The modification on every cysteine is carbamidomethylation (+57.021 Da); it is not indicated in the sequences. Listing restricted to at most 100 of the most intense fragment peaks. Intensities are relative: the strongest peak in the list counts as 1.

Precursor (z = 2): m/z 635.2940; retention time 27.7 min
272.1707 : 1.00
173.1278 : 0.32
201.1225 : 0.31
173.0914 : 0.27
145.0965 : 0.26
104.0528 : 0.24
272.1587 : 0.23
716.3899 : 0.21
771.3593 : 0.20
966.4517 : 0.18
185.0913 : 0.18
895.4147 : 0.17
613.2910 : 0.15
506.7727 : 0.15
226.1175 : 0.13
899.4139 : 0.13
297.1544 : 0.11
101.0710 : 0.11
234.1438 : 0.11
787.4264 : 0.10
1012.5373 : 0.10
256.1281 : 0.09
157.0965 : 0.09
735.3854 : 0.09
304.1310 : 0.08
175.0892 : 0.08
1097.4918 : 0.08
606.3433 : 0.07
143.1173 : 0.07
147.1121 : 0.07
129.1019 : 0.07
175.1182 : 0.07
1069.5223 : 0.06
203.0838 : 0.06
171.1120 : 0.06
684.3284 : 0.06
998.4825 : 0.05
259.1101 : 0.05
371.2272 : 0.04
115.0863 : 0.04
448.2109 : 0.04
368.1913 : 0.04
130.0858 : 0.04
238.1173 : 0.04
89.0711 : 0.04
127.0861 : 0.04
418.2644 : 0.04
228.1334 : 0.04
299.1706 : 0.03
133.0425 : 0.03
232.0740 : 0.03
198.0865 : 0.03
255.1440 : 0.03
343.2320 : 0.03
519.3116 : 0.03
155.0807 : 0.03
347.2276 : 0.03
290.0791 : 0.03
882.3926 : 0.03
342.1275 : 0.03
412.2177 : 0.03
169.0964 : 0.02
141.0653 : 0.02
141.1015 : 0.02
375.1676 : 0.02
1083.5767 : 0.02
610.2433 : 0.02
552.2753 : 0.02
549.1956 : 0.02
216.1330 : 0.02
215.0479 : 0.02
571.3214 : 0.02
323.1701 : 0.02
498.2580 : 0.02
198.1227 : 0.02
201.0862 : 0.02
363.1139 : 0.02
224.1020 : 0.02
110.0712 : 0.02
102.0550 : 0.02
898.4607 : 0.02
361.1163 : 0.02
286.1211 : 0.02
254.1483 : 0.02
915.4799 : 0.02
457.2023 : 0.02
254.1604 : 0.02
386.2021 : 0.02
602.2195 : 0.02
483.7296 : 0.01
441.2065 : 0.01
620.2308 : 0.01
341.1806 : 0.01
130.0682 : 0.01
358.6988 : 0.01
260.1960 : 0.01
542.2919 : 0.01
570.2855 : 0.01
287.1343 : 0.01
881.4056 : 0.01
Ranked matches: {"TAMACESTAISK": 0.99}
PTMs: only the fixed ones | Elemental formula: C50H88N14O20S2 | Monoisotopic mass: 1268.5741 Da | Mass error: -0.5 ppm | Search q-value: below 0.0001 | Order not fixed by the main ion series: T1-A2
Annotation: Imm-E 102.06, Imm-M 104.05, y1-H2O 129.10, y1-NH3 130.09, Imm-C(cam) 133.04, a2 145.10, y1 147.11, b2-H2O 155.08, b2 173.09, y2-H2O 216.13, y2 234.14, AIS-H2O internal 254.15, AIS internal 272.16, b3-H2O 286.12, b3 304.13, y3 347.23, ACE internal 361.12, MAC internal 363.11, b4 375.17, y4 418.26, y8++ 448.21, y9++ 483.73, y5 519.31, y6 606.34, y7 735.39, y8 895.41, y9 966.45, y10 1097.49
Further peaks fit a co-eluting peptide: SPAPQAPGGSSALK [z=2] - b2 185.09, b3 256.13, y2 260.20, b6 552.28, y8 716.39, y9 787.43, y10 915.48, y11 1012.54, y12 1083.58

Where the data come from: Sample species: Sparus aurata. Conditions of this sample: material: skin mucus; treatment: hypoxia. The digest was prepared with trypsin. The mass spectrometer used for acquisition was Q Exactive.